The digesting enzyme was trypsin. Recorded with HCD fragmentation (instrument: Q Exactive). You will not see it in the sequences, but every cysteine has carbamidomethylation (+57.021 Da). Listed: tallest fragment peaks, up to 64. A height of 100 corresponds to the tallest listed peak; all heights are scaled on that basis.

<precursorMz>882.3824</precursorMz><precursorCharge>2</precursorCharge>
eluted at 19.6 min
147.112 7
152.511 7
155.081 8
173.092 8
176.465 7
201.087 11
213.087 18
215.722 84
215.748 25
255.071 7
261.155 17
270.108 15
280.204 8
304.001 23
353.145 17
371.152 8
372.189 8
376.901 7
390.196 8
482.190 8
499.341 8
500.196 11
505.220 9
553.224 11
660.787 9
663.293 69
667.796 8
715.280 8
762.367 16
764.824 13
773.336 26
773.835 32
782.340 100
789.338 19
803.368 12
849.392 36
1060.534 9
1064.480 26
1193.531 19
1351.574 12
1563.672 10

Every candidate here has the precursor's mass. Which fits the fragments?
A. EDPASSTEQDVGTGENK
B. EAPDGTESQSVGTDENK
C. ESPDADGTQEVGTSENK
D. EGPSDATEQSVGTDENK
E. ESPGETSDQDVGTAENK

B = EAPDGTESQSVGTDENK.

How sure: secure, 99%
Ions assigned: 147.11 y1; 261.16 y2; 390.20 y3; 505.22 y4; 663.29 y6; 762.37 y7; 849.39 y8; 1064.48 y10; 1193.53 y11; 1563.67 y15; 782.34 y15²⁺; 201.09 b2; 372.19 y3-H2O; 773.34 y15-H2O²⁺; 553.22 b6-H2O; 173.09 a2; 213.09 int(PD); 270.11 int(PDG); 371.15 int(PDGT); 500.20 int(PDGTE); 773.84 y15-H2O²⁺ isotope